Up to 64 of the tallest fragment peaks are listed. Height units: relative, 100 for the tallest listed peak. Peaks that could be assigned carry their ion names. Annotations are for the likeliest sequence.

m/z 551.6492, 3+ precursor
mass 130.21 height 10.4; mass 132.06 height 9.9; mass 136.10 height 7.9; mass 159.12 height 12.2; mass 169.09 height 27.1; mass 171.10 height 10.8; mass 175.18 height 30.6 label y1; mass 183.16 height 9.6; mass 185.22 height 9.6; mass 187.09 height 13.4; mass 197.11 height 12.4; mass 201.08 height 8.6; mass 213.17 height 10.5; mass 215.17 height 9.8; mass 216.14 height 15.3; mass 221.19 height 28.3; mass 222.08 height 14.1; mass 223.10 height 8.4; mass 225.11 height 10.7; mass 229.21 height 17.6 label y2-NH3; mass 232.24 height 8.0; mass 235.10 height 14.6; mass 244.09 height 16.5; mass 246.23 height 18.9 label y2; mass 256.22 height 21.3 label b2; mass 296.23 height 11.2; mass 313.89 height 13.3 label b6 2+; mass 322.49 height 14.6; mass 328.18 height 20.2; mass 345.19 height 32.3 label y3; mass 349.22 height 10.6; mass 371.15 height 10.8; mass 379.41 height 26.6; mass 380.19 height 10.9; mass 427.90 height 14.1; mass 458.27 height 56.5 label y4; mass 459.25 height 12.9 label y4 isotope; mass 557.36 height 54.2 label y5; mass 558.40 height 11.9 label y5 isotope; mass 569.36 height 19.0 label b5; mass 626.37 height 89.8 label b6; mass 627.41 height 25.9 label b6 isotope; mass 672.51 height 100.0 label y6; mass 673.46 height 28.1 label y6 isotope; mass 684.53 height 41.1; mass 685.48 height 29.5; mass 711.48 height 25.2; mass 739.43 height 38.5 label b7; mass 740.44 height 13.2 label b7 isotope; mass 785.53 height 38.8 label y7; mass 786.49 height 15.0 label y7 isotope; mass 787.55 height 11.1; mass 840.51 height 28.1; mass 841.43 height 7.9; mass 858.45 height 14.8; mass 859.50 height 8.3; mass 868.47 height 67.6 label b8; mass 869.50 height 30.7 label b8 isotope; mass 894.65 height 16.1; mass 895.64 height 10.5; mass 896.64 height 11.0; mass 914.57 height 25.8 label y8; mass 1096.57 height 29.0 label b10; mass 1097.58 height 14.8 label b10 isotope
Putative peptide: RVPSEGLELDVLVAR
ID confidence: firm
Also possible: none
Mods: none
Formula: C72H125N21O23
Intensity explained: 58%
Backbone bonds with an ion: 11 of 14
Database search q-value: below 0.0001
Protein: Glycine cleavage T protein (Aminomethyl transferase) (MSMEI_5642, I7G8V2)
Location: 169-183
Order not fixed by the main ion series: R1-V2, P3-E5

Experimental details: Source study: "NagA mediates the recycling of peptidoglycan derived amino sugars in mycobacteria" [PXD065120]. The sample was prepared from Mycolicibacterium smegmatis. Sample conditions: material: whole cells; medium: Middlebrook 7H9; time: mid-exponential phase (OD600 0.8); genotype: wild type. Protease for the digest: trypsin. The data come from Orbitrap Fusion. Fragment m/z values are accurate only to about 0.5.